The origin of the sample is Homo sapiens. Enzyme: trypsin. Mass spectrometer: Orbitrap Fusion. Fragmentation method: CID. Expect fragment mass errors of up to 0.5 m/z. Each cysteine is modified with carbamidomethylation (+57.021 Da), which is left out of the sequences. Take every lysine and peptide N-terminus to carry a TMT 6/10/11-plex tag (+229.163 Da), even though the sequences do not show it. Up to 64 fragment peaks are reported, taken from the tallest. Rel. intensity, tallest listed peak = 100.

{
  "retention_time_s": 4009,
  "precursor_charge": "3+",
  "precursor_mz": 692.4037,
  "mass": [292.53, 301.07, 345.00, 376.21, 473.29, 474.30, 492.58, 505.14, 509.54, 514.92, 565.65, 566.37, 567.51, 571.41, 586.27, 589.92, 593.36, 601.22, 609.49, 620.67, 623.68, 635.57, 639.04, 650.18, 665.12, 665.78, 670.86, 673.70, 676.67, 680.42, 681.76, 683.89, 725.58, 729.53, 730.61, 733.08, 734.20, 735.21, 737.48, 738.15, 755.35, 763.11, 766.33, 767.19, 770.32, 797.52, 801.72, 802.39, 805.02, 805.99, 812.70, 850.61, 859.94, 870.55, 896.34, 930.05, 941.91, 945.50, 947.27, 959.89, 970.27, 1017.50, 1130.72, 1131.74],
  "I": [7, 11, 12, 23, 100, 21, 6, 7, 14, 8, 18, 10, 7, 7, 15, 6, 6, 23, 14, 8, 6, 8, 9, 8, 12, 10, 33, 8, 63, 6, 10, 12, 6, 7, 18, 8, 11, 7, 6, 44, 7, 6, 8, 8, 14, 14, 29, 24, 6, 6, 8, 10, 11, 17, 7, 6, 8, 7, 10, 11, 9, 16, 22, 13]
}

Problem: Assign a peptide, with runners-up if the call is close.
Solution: VLEWLFISQEQPK
Certainty: secure, 99%

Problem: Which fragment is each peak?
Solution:
  376.21 y(1) +K
  473.29 y(2) +P
  601.22 y(3) +Q
  730.61 y(4) +E
  945.50 y(6) +SQ
  571.41 b(3) +VLE
  870.55 b(5) +WL
  1017.50 b(6) +F
  509.54 b(6)²⁺
  1130.72 b(7) +I
  609.49 b(8)²⁺ +S
  673.70 b(9)²⁺ +Q
  738.15 b(10)²⁺ +E
  802.39 b(11)²⁺ +Q
  850.61 b(12)²⁺ +P
  301.07 a(1) or y(3)²⁺
  474.30 y(2)+i
  1131.74 b(7)+i

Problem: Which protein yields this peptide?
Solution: Zinc finger protein 268 (ZNF268, Q14587), residues 61 to 73.